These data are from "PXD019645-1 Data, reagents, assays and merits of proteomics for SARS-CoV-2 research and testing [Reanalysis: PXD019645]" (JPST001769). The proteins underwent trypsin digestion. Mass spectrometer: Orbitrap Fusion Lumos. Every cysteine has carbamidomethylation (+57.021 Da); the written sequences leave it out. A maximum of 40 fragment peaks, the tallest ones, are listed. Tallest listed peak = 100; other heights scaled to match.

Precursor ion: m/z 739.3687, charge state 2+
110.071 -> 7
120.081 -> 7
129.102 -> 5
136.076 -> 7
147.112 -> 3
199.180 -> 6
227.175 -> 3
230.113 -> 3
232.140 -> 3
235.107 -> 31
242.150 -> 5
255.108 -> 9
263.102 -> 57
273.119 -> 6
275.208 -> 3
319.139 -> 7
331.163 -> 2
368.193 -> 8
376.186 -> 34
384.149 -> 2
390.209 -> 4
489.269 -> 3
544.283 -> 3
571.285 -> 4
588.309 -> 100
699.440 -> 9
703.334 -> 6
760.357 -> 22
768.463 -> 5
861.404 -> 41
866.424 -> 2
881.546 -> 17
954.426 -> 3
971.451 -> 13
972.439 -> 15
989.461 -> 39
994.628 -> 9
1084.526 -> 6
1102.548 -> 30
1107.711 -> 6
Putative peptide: DFIIQTGDPTGTGR
Estimated probability: 99%
Modifications: none
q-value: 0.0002
Precursor neutral mass: 1476.723 Da
Residues whose order the peaks leave open: D1-F2, P9-T10, G11-T12, G13-R14
Fragment annotation:
y2	232.140
y4	390.209
y6	588.309
y7	703.334
y8	760.357
y9	861.404
y10	989.461
y11	1102.548
b2	263.102
b3	376.186
b4	489.269
y6-17	571.285
y10-18	971.451
y10-17	972.439
a2	235.107
int(II-28)	199.180
int(II)	227.175
int(QT)	230.113
int(IQ)	242.150
immonium F	120.081